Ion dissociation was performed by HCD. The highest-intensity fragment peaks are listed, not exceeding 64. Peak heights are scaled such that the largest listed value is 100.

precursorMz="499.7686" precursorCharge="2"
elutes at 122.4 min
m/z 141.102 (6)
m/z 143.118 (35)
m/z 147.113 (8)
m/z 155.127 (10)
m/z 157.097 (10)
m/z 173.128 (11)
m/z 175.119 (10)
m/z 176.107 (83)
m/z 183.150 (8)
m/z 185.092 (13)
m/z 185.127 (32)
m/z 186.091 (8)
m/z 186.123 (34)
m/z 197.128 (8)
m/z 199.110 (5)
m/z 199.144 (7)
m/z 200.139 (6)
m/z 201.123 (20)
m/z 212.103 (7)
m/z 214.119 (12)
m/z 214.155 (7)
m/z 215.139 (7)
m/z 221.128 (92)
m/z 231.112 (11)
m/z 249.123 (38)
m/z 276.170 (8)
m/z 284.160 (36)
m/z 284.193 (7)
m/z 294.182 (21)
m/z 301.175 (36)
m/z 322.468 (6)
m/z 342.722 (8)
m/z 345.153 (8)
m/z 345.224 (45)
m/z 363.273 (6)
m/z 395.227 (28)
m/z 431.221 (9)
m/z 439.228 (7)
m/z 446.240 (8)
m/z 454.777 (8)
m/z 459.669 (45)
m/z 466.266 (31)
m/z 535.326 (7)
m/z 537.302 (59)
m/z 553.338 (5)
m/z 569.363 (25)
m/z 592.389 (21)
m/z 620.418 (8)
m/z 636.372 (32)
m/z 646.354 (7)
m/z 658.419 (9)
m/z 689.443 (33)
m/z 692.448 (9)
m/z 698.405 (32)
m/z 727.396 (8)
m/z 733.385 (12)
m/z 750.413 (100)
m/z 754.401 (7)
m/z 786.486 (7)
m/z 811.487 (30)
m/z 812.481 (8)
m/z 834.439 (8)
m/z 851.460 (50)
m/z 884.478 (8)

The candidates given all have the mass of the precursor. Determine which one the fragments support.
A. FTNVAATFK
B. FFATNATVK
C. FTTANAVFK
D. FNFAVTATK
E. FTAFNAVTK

Final answer: A, FTNVAATFK. How many b and y ions match? 9 for A, 2 for B, 5 for C, 2 for D and 4 for E.

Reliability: very strong
Annotated peaks:
mz,ion
147.113,y1
294.182,y2
395.227,y3
466.266,y4
537.302,y5
636.372,y6
750.413,y7
851.460,y8
249.123,b2
276.170,y2-H2O
733.385,y7-NH3
834.439,y8-NH3
231.112,b2-H2O
345.153,b3-H2O
221.128,a2